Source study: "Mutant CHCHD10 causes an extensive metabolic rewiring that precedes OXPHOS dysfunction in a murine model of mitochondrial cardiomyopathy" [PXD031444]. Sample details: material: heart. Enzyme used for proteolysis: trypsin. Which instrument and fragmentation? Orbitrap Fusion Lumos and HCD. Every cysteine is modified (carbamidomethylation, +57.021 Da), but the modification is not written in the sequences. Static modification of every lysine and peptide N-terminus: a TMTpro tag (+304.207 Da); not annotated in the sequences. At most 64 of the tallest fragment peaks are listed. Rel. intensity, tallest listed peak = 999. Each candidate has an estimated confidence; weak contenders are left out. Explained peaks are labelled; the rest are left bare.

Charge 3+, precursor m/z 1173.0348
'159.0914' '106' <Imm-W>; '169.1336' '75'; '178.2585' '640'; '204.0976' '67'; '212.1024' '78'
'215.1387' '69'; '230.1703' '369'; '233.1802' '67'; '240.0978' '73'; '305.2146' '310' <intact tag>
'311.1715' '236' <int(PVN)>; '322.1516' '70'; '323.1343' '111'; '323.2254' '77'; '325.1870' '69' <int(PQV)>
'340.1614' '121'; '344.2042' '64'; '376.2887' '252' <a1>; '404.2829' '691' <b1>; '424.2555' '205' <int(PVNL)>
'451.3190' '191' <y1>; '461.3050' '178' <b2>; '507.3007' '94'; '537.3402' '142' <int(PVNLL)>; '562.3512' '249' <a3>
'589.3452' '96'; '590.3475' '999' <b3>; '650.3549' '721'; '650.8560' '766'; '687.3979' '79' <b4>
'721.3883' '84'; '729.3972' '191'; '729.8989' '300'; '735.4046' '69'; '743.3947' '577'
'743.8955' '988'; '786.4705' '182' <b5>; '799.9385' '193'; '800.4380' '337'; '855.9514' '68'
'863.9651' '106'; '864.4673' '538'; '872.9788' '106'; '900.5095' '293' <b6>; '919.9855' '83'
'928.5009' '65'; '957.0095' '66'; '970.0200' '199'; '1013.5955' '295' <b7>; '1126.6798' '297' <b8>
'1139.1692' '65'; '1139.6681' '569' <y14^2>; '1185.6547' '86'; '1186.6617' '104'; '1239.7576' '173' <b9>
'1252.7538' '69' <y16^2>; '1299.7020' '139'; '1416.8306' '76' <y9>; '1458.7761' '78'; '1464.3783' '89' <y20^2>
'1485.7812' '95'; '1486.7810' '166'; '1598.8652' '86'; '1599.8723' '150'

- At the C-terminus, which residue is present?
  K, lysine.

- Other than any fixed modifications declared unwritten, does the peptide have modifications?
  Modifications to report: none.

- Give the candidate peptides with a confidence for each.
  VGEPVNLLIPFQGKPRPQVTWTK [0.99]

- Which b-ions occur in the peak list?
  b1, b2, b3, b4, b5, b6, b7, b8 and b9.

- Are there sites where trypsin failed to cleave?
  There are none.

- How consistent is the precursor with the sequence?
  Calculated m/z 1173.0340 implies an error of +0.7 ppm.

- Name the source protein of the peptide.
  Myosin-binding protein C, cardiac-type (Mybpc3, O70468), residues 983 to 1005.